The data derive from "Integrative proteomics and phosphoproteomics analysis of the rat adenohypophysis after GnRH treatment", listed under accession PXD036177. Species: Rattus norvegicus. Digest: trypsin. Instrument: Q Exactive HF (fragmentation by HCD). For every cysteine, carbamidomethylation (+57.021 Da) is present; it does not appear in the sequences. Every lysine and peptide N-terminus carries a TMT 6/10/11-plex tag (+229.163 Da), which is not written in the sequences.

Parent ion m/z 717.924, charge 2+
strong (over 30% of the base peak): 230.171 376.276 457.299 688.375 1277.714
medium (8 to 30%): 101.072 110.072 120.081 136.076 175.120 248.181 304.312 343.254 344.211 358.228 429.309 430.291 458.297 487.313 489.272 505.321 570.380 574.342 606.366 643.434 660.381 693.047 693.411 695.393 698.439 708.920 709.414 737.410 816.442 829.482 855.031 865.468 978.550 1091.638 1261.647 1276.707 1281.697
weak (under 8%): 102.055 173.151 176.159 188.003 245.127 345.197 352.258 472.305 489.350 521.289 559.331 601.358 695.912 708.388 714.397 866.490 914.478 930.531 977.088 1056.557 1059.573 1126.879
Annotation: y1 +K 376.276, y2 +E 505.321, y3 +T 606.366, y4 +M 737.410, y5 +Q 865.468, y6 +L 978.550, y7 +L 1091.638, b1 +N 344.211, b2 +L 457.299, b3 +L 570.380, b4 +Q 698.439, b5 +M 829.482, b6 +T 930.531, b7 +E 1059.573, y2-H2O 487.313, a2 429.309, parent-H2O++ 708.920, parent-NH3++ 709.414, imm Q 101.072, imm E 102.055, whole tag 230.171
Possible identities:
#1 NLLQMTEK - 0.99
PTMs: only the fixed ones | Formula: C57[13C]8H113N13[15N]2O18S | Explained intensity: 49% | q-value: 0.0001 | Protein match: Neurofibromin (Nf1, P97526) | Protein positions: 1340-1347 | Taxon: Rattus norvegicus | Residues the ladder does not order: none